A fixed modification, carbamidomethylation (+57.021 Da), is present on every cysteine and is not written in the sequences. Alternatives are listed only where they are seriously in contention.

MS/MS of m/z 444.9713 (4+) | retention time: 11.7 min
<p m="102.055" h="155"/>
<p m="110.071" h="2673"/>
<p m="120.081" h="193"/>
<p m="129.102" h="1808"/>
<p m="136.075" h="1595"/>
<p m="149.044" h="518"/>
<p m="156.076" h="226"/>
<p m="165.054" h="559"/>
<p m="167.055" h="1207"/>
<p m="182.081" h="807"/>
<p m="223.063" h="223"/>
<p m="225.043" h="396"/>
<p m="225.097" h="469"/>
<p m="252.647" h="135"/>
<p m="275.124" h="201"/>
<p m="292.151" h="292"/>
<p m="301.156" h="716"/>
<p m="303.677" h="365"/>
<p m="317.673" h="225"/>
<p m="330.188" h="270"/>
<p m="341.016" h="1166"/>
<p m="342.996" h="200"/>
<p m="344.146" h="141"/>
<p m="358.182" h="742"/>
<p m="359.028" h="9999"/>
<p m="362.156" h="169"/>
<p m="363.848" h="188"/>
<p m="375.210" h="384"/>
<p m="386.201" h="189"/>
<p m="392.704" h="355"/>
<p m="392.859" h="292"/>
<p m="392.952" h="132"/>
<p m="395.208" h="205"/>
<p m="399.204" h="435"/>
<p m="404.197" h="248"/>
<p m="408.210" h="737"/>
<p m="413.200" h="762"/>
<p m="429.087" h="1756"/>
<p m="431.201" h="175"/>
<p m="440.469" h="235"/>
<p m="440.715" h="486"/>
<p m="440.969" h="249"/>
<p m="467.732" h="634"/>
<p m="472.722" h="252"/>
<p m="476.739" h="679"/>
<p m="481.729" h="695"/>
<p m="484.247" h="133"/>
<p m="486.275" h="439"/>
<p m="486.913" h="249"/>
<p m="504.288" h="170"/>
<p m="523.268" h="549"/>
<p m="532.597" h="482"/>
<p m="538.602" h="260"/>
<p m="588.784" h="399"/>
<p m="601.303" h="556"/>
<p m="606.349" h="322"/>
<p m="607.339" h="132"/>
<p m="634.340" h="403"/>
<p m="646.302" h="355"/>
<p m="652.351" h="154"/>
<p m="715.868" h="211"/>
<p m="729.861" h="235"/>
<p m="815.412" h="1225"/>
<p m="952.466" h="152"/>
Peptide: RGSGKDSHHPARTAHY
Est. probability: 99%
PTMs: none
Elemental formula: C74H113N29O23
Calculated monoisotopic mass: 1775.8564 Da
Bonds covered: 8 of 15
Protein: Myelin basic protein (MBP, P02686)
Species: Homo sapiens
Specificity: one end was not made by the enzyme
Residues whose order the peaks leave open: R1-G4, P10-A14
Annotation: {"imm. H": 110.07, "imm. Y": 136.08, "y1": 182.08, "SH internal": 225.10, "HH internal": 275.12, "b6-H2O²⁺": 292.15, "a4": 330.19, "SHH-H2O internal": 344.15, "b4": 358.18, "SHH internal": 362.16, "y9³⁺": 363.85, "y10³⁺": 392.86, "y7-H2O²⁺": 399.20, "b8-H2O²⁺": 404.20, "y7²⁺": 408.21, "b8²⁺": 413.20, "y11³⁺": 431.20, "p-H2O⁴⁺": 440.47, "p-NH3⁴⁺": 440.72, "p-NH3⁴⁺+i": 440.97, "y8-H2O²⁺": 467.73, "b9-H2O²⁺": 472.72, "y8²⁺": 476.74, "b9²⁺": 481.73, "b5": 486.28, "b14³⁺": 486.91, "b15³⁺": 532.60, "y10²⁺": 588.78, "b6": 601.30, "PARTAH internal": 634.34, "y11²⁺": 646.30, "b14²⁺": 729.86, "y7": 815.41, "y8": 952.47}

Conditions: The analysed material came from Homo sapiens. Cleavage enzyme: chymotrypsin. MS instrument: Q Exactive Plus | fragmentation: HCD.